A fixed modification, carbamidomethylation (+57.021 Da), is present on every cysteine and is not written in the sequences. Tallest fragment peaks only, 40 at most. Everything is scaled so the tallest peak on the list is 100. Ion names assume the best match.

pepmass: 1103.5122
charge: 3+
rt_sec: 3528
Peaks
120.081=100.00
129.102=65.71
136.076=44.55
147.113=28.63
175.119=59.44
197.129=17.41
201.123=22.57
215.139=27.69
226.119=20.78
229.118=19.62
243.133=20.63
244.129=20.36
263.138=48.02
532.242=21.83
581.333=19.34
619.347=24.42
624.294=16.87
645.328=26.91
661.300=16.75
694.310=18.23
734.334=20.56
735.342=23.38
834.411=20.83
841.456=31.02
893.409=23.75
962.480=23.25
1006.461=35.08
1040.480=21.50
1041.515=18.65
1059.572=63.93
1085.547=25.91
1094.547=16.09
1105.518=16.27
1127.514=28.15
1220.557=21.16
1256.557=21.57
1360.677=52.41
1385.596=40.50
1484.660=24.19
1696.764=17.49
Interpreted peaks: 175.119: y1 +R; 694.310: y5; 893.409: y7 +AQ; 1040.480: y8 +F; 1127.514: y9 +S; 1256.557: y10 +E; 1385.596: y11 +E; 1484.660: y12 +V; 735.342: b7; 834.411: b8 +V; 1006.461: b10 +GD; 1105.518: b11 +V; 1220.557: b12 +D; 661.300: b13(2+) +T; 1696.764: b16 +FID; 962.480: b18(2+) +KV; 734.334: y12-17(2+); 201.123: internal-EV-28; 229.118: internal-EV; 244.129: internal-DK; 120.081: F immonium; 136.076: Y immonium
Top hit: RGATGYEVGDVDTFIDKVEESFAQFENER, near certain, 99%
Mods: none | Molecular formula: C144H214N38O52 | Monoisotopic mass: 3307.5269 Da | Precursor error: -3.7 ppm | Matched intensity: 54% | Backbone bonds with an ion: 15 of 28 | Residues the ladder does not order: R1-E7, G9-D10, F14-D16, A23-Q24, F25-E28

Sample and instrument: Recorded for this sample: organism: Homo sapiens; material: dental calculus; extract: EDTA demineralization, FASP tryptic digest. Proteolytic enzyme: trypsin. Spectra from Q Exactive HF.